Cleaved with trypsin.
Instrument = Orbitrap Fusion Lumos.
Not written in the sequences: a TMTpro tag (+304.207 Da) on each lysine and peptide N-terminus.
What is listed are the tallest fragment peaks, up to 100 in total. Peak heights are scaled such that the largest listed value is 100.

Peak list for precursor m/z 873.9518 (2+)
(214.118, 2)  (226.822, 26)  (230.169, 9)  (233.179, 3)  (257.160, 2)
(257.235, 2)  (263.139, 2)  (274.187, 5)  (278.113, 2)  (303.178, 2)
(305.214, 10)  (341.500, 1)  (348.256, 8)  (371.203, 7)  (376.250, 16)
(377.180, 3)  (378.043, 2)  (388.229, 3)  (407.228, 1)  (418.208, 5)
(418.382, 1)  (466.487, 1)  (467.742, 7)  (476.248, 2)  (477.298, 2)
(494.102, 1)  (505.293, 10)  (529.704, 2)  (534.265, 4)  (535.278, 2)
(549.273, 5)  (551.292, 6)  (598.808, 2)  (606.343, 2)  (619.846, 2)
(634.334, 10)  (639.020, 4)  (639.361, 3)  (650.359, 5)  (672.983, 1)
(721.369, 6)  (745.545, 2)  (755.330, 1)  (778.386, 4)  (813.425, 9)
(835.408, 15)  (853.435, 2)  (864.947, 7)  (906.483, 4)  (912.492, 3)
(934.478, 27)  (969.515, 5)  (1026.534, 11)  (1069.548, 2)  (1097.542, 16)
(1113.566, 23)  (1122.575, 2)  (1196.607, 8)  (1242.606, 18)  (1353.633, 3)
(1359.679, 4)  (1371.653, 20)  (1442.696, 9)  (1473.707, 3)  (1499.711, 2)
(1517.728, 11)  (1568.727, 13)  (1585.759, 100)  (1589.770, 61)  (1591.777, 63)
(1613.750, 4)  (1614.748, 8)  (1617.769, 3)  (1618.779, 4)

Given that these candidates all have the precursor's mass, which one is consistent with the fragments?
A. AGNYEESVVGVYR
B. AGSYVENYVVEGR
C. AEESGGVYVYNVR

C, namely AEESGGVYVYNVR. b and y ion matches: 2 for A, 2 for B and 22 for C.

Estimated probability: 0.99
Peak annotations:
* 934.48 = b7
* 1113.57 = y10
* 1371.65 = y12
* 1242.61 = y11
* 1097.54 = b8
* 376.25 = b1
* 835.41 = b6
* 1026.53 = y9
* 505.29 = b2
* 634.33 = b3
* 305.21 = tag ion
* 813.43 = y6
* 1196.61 = b9
* 348.26 = a1
* 864.95 = parent-H2O(2+)
* 371.20 = y3-NH3
* 721.37 = b4
* 551.29 = y4
* 274.19 = y2
* 650.36 = y5
* 969.52 = y8
* 1359.68 = b10
* 778.39 = b5
* 534.27 = y4-NH3
* 906.48 = a7
* 388.23 = y3
* 1353.63 = y12-H2O
* 377.18 = internal-VYN
* 1473.71 = b11
* 912.49 = y7
* 257.16 = y2-NH3
* 606.34 = a3
* 1069.55 = a8
* 477.30 = a2
* 214.12 = internal-GGV
* 476.25 = internal-VYNV